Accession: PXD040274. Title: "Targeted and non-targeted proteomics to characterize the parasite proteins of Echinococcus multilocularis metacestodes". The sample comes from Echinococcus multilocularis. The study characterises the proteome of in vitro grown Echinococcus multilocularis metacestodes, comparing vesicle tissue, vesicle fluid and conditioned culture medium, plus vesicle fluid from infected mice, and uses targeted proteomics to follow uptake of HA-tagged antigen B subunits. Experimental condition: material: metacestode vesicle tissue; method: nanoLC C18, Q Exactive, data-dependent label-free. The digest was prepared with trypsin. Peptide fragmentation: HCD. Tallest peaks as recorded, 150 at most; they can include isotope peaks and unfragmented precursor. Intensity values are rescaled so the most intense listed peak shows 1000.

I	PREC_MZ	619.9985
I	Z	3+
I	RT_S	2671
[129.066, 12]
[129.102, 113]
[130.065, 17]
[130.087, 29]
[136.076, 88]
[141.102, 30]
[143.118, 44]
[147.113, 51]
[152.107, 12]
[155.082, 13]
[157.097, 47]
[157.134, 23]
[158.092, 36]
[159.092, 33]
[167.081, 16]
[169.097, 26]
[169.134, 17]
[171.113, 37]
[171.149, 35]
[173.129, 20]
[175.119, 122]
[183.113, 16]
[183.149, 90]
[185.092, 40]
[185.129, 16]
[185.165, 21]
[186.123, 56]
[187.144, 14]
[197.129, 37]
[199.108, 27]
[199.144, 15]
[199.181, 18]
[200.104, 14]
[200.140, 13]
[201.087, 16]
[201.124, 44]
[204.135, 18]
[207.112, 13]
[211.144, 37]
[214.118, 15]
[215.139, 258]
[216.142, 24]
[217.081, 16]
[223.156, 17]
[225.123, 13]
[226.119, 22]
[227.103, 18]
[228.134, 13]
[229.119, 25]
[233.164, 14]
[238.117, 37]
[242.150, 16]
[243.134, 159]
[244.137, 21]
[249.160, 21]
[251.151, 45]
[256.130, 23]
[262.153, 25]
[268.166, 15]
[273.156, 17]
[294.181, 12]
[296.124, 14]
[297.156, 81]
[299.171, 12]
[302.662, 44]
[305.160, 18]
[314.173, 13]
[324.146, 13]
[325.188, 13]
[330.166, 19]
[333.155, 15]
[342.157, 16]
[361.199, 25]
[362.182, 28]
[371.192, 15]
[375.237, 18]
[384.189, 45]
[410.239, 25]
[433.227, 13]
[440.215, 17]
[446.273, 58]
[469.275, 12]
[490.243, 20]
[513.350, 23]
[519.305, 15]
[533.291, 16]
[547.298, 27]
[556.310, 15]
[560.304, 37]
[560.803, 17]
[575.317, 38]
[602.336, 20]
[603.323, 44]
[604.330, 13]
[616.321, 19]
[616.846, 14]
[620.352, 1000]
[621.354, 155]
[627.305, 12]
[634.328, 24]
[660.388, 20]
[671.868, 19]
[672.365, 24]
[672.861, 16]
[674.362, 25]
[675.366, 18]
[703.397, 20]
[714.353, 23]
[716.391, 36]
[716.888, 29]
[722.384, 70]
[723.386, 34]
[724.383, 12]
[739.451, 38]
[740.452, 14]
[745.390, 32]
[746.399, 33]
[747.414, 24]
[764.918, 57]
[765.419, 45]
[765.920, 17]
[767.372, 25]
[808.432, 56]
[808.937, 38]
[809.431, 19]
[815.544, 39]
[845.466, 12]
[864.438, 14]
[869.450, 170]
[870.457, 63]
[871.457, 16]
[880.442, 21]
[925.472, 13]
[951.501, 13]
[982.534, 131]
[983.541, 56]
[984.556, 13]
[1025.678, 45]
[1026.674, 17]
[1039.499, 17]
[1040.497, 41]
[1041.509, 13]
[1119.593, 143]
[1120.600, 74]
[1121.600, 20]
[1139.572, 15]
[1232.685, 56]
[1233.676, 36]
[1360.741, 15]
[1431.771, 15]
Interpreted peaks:
a2	215.139
y7	869.450
b2	243.134
y9	1119.593
y8	982.534
y1	175.119
int(PAQ)	297.156
y9 isotope	1120.600
y6	722.384
y7 isotope	870.457
y4	446.273
y13 2+	764.918
y10	1232.685
y14 2+	808.432
y8 isotope	983.541
y13 2+ isotope	765.419
int(SPAQ)	384.189
y14 2+ isotope	808.937
y5	575.317
y9 2+	560.304
int(SPA-H2O)	238.117
y1-NH3	158.092
y12 2+	716.391
y6 isotope	723.386
y12 2+ isotope	716.888
int(PAQLH)	547.298
y2	262.153
int(PAQL)	410.239
a2 isotope	216.142
y11-NH3 2+	672.365
int(SPA)	256.130
b2 isotope	244.137
y9 2nd isotope	1121.600
int(PAQLHL)	660.388
y11-H2O 2+	671.868
b3	330.166
y3	375.237
y13 2+ 2nd isotope	765.920
y9 2+ isotope	560.803
y7 2nd isotope	871.457
y11-NH3 2+ isotope	672.861
y11	1360.741
y12	1431.771
y10 2+	616.846
y15-NH3 2+	864.438
int(EAL)	314.173
b2-H2O	225.123
y6 2nd isotope	724.383
Proposed peptide: LESPAQLHLFFEALSR (prob. 99%)
Mods: none
Elemental formula: C86H132N22O24
Monoisotopic mass: 1856.9785 Da
Explained intensity: 39%
Bond coverage: 14 of 15
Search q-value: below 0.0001
Protein: E1 ubiquitin-activating enzyme (EmuJ_000711500, A0A068Y8K3)
Taxon: Echinococcus multilocularis
Order not shown by the fragments: L1-E2